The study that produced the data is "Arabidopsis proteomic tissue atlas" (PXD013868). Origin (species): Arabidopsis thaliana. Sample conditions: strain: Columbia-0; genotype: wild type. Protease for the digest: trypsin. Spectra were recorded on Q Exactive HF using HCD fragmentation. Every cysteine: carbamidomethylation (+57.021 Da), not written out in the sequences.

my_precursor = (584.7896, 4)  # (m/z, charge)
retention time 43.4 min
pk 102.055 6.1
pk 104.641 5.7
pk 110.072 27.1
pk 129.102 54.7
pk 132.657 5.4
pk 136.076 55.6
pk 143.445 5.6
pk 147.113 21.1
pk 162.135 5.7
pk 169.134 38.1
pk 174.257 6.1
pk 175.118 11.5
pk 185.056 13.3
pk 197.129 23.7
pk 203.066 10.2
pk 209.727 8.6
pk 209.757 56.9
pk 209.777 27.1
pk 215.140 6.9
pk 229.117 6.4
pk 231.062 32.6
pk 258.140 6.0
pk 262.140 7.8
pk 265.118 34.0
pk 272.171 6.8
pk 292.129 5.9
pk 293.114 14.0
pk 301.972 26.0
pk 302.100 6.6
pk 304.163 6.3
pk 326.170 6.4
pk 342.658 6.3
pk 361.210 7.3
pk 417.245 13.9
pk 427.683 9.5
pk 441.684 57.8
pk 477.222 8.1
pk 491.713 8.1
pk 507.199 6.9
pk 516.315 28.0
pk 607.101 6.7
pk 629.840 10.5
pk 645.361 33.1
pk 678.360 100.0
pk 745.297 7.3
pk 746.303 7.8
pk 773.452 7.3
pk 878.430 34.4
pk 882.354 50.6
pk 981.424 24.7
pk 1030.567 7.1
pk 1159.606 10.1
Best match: DDAEKADHVPVEEQKEVIER, confident, 99%
Formula: C98H158N28O38
Calculated mass: 2335.1292 Da
Explained intensity: 53%
Bond coverage: 14 of 19
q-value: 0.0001
Order not fixed by the main ion series: E4-D7, E13-Q14
Fragment ions:
102.055: imm(E)
110.072: imm(H)
169.134: int VP-CO
175.118: y1
197.129: int VP
203.066: a2
229.117: int VE
231.062: b2
302.100: b3
304.163: y2
326.170: int PVE
417.245: y3
441.684: b8++
516.315: y4
629.840: y10++
645.361: y5
678.360: y11++
745.297: b7
773.452: y6
882.354: b8
981.424: b9
1030.567: y8
1159.606: y9